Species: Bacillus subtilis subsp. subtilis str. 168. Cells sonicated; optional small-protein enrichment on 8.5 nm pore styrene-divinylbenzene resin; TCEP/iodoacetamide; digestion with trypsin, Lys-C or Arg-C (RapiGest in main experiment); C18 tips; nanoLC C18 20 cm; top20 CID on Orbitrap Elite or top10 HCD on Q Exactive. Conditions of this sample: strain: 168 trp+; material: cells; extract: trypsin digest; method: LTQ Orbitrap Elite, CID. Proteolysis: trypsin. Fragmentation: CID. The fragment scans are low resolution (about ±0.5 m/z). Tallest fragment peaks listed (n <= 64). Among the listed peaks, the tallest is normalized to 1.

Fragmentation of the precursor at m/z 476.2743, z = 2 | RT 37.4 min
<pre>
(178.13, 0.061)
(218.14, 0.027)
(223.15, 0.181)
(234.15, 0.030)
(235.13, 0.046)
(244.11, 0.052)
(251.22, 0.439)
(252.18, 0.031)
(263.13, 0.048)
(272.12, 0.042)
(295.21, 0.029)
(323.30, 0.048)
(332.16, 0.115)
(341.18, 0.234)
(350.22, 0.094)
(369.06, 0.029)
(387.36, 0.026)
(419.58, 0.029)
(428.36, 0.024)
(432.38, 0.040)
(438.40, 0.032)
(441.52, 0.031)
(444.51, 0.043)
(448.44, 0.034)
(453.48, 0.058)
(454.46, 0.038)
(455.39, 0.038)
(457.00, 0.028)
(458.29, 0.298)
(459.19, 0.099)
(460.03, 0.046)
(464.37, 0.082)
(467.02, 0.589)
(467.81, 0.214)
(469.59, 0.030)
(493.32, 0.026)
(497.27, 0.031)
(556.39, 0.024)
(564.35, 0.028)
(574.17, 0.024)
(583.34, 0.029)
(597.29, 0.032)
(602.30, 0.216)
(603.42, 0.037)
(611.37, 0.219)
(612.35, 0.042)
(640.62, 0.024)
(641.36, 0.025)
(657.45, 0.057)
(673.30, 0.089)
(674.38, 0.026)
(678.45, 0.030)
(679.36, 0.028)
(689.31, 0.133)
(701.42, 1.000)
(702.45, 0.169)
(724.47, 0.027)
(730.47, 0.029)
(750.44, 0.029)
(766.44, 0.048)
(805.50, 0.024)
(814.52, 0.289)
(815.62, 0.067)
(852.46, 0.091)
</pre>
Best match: HLVFNPPK (confident)
Modified residues: none
Molecular formula: C46H70N12O10
Theoretical neutral mass: 950.5338 Da
Precursor error: +0.3 ppm
Matched intensity: 63%
Backbone bonds with an ion: 7 of 7
Organism: Bacillus subtilis
Stretches of unproven order: none
Assigned peaks: 244.11 -> y2, 341.18 -> y3, 602.30 -> y5, 701.42 -> y6, 814.52 -> y7, 251.22 -> b2, 350.22 -> b3, 497.27 -> b4, 611.37 -> b5, 805.50 -> b7, 323.30 -> y3-H2O, 332.16 -> b3-H2O, 223.15 -> a2, 583.34 -> a5, 467.02 -> precursor-H2O(2+), 603.42 -> y5 13C, 612.35 -> b5 13C, 702.45 -> y6 13C, 815.62 -> y7 13C